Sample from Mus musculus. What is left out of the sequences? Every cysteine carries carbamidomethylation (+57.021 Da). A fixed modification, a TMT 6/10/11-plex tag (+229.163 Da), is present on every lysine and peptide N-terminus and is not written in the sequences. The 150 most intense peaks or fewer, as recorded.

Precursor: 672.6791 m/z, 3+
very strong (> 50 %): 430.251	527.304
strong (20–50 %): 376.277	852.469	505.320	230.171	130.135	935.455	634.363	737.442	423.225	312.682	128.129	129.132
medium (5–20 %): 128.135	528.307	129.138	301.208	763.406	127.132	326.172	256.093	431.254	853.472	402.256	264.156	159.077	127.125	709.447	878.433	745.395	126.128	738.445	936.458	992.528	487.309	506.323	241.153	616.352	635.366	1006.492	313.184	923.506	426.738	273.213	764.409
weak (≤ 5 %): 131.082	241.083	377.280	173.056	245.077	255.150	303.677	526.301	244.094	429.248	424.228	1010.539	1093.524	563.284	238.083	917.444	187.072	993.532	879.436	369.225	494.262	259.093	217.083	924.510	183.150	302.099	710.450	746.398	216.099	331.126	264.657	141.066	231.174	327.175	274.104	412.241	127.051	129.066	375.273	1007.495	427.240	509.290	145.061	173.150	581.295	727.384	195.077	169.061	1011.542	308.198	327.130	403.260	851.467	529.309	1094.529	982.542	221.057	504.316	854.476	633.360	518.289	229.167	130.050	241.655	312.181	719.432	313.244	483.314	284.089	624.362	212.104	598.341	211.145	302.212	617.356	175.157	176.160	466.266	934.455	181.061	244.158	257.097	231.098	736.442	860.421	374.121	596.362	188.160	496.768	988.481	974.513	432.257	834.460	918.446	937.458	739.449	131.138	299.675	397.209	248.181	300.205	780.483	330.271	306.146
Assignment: AEPPLN(deam)ASAGDQ(deam)EEK, 99%
Modifications: deamidation on N6 and deamidation on Q12; Chemical formula: C80[13C]8H140N18[15N]2O33; Theoretical neutral mass: 2015.0101 Da; Backbone bonds with an ion: 14 of 14; Protein's organism: Mus musculus; Observed mass: 2015.015 Da; Order not shown by the fragments: none
Fragment assignments: 126.13 (reporter) | 127.13 (reporter) | 127.13 (reporter) | 128.13 (reporter) | 128.14 (reporter) | 129.07 (AG internal) | 129.13 (reporter) | 129.14 (reporter) | 130.14 (reporter) | 131.08 (AS-CO internal) | 131.14 (reporter) | 141.07 (AS-H2O internal) | 145.06 (GD-CO internal) | 159.08 (AS internal) | 173.06 (GD internal) | 183.15 (PL-CO internal) | 187.07 (N(deam)A internal) | 211.15 (PL internal) | 216.10 (SAG internal) | 217.08 (DQ(deam)-CO internal) | 230.17 (tag ion) | 231.10 (Q(deam)E-CO internal) | 231.17 (tag ion isotope) | 241.08 (Q(deam)E-H2O internal) | 244.09 (AGD internal) | 244.16 (y2-H2O^2+) | 245.08 (DQ(deam) internal) | 256.09 (N(deam)AS-H2O internal) | 257.10 (N(deam)AS-H2O internal isotope) | 259.09 (Q(deam)E internal) | 273.21 (a1) | 274.10 (N(deam)AS internal) | 301.21 (b1) | 302.10 (GDQ(deam) internal) | 302.21 (b1 isotope) | 308.20 (PPL internal) | 326.17 (PLN(deam) internal) | 327.18 (PLN(deam) internal isotope) | 331.13 (SAGD internal) | 374.12 (DQ(deam)E internal) | 376.28 (y1) | 377.28 (y1 isotope) | 397.21 (PLN(deam)A internal) | 402.26 (a2) | 403.26 (a2 isotope) | 412.24 (b2-H2O) | 423.23 (PPLN(deam) internal) | 424.23 (PPLN(deam) internal isotope) | 430.25 (b2) | 431.25 (b2 isotope) | 432.26 (b2 2nd isotope) | 487.31 (y2-H2O) | 494.26 (PPLN(deam)A internal) | 505.32 (y2) | 506.32 (y2 isotope) | 509.29 (b3-H2O) | 527.30 (b3) | 528.31 (b3 isotope) | 529.31 (b3 2nd isotope) | 581.30 (PPLN(deam)AS internal) | 596.36 (a4) | 616.35 (y3-H2O) | 617.36 (y3-H2O isotope) | 624.36 (b4) | 634.36 (y3) | 635.37 (y3 isotope) | 709.45 (a5) | 710.45 (a5 isotope) | 719.43 (b5-H2O) | 737.44 (b5) | 738.45 (b5 isotope) | 739.45 (b5 2nd isotope) | 745.40 (y4-H2O) | 746.40 (y4-H2O isotope) | 763.41 (y4) | 764.41 (y4 isotope) | 834.46 (b6-H2O) | 852.47 (b6) | 853.47 (b6 isotope) | 854.48 (b6 2nd isotope) | 860.42 (y5-H2O) | 878.43 (y5) | 879.44 (y5 isotope) | 917.44 (y6-H2O) | 918.45 (y6-H2O isotope) | 923.51 (b7) | 924.51 (b7 isotope) | 935.46 (y6) | 936.46 (y6 isotope) | 937.46 (y6 2nd isotope) | 982.54 (a8) | 988.48 (y7-H2O) | 992.53 (b8-H2O) | 993.53 (b8-H2O isotope) | 1006.49 (y7) | 1007.50 (y7 isotope) | 1010.54 (b8) | 1011.54 (b8 isotope) | 1093.52 (y8) | 1094.53 (y8 isotope)